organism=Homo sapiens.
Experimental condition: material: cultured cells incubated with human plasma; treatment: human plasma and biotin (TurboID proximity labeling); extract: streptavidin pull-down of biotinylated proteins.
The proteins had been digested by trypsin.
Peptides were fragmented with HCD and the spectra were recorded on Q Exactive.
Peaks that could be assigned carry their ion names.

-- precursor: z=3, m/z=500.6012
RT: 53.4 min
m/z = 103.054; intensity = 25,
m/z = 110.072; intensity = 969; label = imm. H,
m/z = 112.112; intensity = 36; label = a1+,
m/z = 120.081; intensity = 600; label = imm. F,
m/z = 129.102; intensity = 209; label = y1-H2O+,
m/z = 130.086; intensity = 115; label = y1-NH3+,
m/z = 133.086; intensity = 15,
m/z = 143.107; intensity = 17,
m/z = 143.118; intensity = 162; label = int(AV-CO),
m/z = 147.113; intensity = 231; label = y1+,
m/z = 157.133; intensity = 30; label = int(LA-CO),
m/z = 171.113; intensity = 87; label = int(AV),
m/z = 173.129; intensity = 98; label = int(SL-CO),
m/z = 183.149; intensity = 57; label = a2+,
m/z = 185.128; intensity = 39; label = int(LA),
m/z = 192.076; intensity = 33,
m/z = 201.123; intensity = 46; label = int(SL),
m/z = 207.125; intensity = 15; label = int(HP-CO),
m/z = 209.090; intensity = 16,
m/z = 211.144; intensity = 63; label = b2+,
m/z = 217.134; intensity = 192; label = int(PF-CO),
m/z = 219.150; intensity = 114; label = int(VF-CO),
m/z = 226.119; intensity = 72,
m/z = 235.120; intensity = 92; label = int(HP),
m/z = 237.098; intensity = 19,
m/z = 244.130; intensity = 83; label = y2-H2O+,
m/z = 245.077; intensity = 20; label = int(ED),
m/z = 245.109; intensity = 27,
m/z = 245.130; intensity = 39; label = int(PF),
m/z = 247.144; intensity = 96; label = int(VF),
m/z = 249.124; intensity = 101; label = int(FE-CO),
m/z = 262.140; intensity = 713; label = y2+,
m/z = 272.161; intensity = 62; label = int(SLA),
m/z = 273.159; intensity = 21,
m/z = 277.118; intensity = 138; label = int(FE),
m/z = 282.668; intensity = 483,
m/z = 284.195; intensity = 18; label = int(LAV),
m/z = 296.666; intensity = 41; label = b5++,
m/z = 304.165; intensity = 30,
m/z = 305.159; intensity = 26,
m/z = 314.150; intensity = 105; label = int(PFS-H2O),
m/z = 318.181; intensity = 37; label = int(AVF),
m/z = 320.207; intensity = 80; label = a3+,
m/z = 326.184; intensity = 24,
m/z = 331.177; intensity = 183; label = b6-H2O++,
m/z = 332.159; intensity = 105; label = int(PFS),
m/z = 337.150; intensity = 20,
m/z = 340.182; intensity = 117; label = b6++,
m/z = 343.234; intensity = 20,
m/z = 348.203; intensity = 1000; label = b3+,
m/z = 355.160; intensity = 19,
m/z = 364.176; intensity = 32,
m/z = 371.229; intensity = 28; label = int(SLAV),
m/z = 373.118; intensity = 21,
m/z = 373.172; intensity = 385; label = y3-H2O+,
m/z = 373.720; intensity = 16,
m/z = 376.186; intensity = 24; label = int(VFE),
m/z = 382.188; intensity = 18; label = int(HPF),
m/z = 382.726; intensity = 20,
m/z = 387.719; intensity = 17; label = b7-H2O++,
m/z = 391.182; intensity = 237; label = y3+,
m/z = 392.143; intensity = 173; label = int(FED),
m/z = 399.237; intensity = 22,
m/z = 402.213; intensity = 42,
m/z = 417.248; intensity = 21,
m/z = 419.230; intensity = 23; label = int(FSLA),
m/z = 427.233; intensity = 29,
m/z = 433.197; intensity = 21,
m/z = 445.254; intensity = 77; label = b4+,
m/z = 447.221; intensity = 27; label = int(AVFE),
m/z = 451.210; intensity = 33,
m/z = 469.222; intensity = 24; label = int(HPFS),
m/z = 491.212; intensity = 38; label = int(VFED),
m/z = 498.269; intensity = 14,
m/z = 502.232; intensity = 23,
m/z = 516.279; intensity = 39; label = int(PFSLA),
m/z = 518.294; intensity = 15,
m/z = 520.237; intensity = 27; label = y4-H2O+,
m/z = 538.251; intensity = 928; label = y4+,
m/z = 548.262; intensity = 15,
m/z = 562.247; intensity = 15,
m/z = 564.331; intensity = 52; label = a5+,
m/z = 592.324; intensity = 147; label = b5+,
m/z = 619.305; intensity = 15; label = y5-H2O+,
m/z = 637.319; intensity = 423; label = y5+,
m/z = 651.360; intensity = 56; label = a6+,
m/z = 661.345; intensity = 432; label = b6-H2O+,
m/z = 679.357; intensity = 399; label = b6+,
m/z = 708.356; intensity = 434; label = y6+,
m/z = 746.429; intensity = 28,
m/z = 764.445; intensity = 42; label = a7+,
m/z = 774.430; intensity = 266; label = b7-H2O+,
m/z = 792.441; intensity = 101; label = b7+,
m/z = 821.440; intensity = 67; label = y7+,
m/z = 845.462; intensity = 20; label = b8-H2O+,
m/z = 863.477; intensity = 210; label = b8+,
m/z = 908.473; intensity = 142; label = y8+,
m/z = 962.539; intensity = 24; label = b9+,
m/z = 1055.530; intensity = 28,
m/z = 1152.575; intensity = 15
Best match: [Delta:H(2)C(2)]-LAHPFSLAVFEDK
Estimated probability: 0.85
Could also be: something else, probability 0.15
PTMs: an acetaldehyde adduct on the N-terminus | Monoisotopic mass: 1498.7820 Da | Explained intensity: 90% | Source protein: Low-density lipoprotein receptor (LDLR, P01130) | Position in protein: 605-617 | Taxon: Homo sapiens